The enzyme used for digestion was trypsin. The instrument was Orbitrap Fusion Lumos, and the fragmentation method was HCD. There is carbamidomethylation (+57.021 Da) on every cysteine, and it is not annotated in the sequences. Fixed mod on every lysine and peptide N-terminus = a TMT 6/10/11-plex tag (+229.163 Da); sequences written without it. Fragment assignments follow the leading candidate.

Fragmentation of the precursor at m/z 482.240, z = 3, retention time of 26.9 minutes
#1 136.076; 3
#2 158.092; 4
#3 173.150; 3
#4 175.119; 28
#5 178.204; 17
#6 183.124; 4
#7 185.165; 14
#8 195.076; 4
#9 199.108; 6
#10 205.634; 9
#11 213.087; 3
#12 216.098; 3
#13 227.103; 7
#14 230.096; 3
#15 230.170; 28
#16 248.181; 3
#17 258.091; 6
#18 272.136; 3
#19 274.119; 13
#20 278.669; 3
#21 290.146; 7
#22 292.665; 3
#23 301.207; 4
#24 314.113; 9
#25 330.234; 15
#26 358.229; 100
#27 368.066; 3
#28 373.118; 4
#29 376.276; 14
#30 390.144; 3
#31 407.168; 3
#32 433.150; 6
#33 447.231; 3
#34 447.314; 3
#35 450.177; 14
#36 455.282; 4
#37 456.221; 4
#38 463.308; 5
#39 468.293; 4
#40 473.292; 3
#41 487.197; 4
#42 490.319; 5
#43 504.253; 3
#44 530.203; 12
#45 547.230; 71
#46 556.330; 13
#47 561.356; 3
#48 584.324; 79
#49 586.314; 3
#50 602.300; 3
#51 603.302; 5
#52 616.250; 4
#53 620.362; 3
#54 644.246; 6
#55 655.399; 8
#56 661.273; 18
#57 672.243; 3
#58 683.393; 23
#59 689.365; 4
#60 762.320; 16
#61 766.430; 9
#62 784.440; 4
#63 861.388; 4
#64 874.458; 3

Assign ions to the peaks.
  175.119 y1+ +R
  290.146 y2+ +D
  450.177 y3+ +C
  547.230 y4+ +P
  274.119 y4++
  661.273 y5+ +N
  762.320 y6+ +T
  861.388 y7+ +V
  358.229 b1+ +Q
  455.282 b2+ +P
  584.324 b3+ +E
  683.393 b4+ +V
  784.440 b5+ +T
  158.092 y1-NH3+
  272.136 y2-H2O+
  433.150 y3-NH3+
  530.203 y4-NH3+
  644.246 y5-NH3+
  766.430 b5-H2O+
  330.234 a1+
  556.330 a3+
  655.399 a4+
  199.108 internal-PE-CO
  216.098 internal-TN
  227.103 internal-PE
  230.096 internal-PC-CO
  258.091 internal-PC
  373.118 internal-PCD
  230.170 intact tag

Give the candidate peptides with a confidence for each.
QPEVTNPCDR (99%)

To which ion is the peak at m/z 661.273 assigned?
m/z 661.273 = y5+; the last 5 residues (NPCDR), charge 1+.